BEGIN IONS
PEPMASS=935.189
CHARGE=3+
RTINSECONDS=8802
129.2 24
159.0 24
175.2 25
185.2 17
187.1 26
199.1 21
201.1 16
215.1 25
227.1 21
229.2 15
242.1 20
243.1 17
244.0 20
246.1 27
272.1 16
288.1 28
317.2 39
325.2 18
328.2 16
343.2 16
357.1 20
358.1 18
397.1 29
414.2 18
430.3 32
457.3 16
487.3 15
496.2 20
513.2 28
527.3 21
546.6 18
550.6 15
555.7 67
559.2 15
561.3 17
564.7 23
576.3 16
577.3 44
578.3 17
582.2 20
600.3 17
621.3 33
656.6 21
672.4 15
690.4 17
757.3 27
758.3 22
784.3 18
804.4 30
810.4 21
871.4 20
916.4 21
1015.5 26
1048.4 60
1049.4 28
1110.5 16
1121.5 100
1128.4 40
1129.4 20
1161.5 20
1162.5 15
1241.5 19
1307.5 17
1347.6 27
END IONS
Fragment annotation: 343.2: b3+; 397.1: b4-NH3+; 414.2: b4+; 496.2: b5-NH3+; 513.2: b5+; 559.2: y6-NH3+; 561.3: y11++; 576.3: y6+; 582.2: b6-H2O+; 600.3: b6+; 621.3: b13++; 784.3: b8+; 810.4: y8+; 871.4: b9+; 1110.5: b12-H2O+; 1121.5: y11+; 1128.4: b12+; 1129.4: b12+ 13C; 1241.5: b13+; 1307.5: y13+
Ranked matches:
1. QTLAVSALSVTGLAALSVPTISFAASLSK, 90%
Elemental formula: C126H215N31O40; Monoisotopic mass: 2802.5743 Da; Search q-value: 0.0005; Observed mass: 2802.545 Da; Stretches of unproven order: Q1-L3, A7-L8, V10-G12, A14-L16, S17-V18, P19-I21, S22-F23, A24-K29

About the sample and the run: The sample is from Salmonella phage SPN3US. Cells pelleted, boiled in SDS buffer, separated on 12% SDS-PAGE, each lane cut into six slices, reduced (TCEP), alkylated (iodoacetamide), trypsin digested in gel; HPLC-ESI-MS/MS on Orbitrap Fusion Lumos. Conditions of this sample: material: cells; medium: M9CA medium with glucose. Digestion was done with trypsin. The measurements were made on Orbitrap Fusion Lumos. Expect fragment mass errors of up to 0.5 m/z.